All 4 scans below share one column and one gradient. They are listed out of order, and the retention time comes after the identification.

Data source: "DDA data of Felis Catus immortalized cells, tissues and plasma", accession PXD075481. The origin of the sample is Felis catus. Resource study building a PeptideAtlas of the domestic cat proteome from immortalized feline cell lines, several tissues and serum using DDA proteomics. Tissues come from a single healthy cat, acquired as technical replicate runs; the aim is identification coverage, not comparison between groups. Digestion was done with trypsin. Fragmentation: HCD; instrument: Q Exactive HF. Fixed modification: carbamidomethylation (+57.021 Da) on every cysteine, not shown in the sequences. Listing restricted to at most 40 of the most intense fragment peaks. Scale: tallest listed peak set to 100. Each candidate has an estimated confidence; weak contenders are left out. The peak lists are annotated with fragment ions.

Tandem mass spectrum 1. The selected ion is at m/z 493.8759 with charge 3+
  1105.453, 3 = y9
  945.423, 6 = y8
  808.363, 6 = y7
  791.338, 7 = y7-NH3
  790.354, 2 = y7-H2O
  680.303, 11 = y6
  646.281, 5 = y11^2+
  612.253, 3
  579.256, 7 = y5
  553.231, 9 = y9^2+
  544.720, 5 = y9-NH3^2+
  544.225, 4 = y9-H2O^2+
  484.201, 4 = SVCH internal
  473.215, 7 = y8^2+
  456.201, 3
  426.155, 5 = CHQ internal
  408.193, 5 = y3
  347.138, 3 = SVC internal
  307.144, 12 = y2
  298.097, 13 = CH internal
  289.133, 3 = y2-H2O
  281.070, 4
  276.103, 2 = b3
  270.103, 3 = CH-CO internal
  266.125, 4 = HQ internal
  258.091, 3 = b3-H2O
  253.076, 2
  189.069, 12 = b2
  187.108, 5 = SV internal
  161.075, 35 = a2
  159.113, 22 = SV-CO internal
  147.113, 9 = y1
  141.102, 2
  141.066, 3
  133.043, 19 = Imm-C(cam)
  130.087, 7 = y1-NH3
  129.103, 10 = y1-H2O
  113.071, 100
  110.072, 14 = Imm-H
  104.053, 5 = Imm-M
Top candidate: GMSVCHQTGNTCK (confidence 0.99)
Elution time: 9.7 minutes

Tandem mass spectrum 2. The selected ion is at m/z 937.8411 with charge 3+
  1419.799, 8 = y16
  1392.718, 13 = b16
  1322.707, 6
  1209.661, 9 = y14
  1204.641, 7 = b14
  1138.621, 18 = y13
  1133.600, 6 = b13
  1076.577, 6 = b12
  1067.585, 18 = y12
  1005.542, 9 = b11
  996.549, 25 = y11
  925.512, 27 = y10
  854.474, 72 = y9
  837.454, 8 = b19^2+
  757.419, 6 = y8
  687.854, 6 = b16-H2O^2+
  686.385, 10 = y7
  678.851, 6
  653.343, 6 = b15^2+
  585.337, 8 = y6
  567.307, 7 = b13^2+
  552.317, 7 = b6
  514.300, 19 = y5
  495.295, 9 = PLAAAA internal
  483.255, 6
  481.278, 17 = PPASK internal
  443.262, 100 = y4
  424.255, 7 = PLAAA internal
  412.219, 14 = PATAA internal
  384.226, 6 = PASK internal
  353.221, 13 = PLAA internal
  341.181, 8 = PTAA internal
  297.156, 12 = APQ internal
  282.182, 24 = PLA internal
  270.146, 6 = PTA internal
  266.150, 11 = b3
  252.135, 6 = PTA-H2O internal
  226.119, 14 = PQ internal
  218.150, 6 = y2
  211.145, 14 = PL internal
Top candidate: APPASKPSPTAAGATSPLAAAAAPATAAPQAK (confidence 0.99)
Elution time: 54.0 minutes

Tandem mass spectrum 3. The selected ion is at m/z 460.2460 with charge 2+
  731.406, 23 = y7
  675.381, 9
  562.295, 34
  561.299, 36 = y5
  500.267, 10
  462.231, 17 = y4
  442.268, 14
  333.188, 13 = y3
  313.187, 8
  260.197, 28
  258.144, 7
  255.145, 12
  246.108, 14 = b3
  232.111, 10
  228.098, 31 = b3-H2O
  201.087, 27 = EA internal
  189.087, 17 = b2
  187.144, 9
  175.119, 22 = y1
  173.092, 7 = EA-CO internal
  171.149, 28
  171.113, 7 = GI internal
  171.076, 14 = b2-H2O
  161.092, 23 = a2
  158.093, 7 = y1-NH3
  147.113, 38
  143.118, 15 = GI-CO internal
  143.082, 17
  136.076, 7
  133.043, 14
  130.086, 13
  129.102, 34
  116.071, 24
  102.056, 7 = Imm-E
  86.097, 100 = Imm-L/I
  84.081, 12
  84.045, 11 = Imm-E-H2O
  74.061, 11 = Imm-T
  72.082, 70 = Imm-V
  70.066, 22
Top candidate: STGIVEASR (confidence 0.99)
Elution time: 11.0 minutes

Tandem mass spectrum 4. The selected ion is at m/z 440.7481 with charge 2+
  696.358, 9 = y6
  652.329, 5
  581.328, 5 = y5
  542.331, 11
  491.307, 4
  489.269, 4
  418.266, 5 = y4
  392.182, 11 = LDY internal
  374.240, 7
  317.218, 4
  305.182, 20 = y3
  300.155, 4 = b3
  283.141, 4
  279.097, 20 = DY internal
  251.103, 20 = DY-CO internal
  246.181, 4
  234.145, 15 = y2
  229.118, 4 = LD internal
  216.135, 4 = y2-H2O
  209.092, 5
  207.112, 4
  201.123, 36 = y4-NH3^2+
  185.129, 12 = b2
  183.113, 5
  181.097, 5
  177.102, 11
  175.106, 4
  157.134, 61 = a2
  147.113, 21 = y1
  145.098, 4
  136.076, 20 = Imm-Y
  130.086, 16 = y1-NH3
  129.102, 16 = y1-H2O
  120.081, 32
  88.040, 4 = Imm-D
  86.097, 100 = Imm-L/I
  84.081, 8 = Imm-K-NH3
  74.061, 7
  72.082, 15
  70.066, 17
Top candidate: ALDYIASK (confidence 0.99)
Elution time: 23.1 minutes